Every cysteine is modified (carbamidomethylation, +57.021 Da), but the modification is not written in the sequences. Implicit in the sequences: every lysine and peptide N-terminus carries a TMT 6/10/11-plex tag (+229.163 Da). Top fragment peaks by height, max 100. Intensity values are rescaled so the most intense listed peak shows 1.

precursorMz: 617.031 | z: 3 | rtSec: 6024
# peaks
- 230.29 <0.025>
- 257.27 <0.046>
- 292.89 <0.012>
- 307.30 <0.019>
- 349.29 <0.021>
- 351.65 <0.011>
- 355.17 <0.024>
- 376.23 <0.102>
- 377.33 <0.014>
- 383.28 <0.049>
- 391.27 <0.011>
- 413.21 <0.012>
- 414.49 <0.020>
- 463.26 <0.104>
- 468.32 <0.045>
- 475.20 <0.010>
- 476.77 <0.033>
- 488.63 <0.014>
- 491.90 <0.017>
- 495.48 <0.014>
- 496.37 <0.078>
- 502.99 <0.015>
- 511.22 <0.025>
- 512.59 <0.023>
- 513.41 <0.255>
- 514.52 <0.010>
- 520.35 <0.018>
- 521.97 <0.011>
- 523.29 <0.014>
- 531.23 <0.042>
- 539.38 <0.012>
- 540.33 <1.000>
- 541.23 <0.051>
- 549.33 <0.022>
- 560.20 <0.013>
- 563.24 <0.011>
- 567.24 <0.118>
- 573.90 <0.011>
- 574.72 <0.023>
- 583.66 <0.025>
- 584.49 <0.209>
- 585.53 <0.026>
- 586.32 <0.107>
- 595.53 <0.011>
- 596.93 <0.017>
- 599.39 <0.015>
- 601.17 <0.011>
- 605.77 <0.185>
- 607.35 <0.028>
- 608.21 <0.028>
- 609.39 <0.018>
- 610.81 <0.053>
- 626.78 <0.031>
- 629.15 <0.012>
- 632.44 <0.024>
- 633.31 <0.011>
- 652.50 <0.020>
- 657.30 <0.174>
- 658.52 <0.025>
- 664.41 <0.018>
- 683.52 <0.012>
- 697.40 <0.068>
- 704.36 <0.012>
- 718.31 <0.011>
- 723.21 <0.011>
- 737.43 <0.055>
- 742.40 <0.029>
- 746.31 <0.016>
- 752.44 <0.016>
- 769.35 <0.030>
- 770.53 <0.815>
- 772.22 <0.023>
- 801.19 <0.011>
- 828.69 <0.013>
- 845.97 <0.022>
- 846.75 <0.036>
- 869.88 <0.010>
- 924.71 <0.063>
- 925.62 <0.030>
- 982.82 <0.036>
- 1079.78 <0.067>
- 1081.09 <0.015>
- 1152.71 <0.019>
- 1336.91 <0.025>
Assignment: AIGDAIPGPMLAHK - 99%
PTMs: only the fixed ones
Calculated mass: 1848.0697 Da
Matched intensity: 68%
Backbone bonds with an ion: 10 of 13
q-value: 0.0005
Measured neutral mass: 1848.071 Da
Cleavage: one end was not made by the enzyme
Interpreted peaks:
376.23	y1
513.41	y2
257.27	y2^2
584.49	y3
697.40	y4
349.29	y4^2
982.82	y7
1079.78	y8
540.33	y8^2
632.44	y10^2
414.49	b2
586.32	b4
657.30	b5
770.53	b6
924.71	b8
1336.91	b12
737.43	b13^2
496.37	y2-17
463.26	b8^2 or y6^2
377.33	y1+i
514.52	y2+i
585.53	y3+i

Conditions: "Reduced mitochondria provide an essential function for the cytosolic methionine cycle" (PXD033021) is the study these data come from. Species of origin: Paratrimastix pyriformis. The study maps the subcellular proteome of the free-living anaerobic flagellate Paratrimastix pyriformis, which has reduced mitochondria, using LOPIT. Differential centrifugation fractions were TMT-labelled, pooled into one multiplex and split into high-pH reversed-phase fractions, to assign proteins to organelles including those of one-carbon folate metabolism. The protein sample was treated with trypsin for digestion. The peptide ions were fragmented by CID; the mass spectrometer was Orbitrap Fusion. MS2 resolution: low (0.5 m/z tolerance).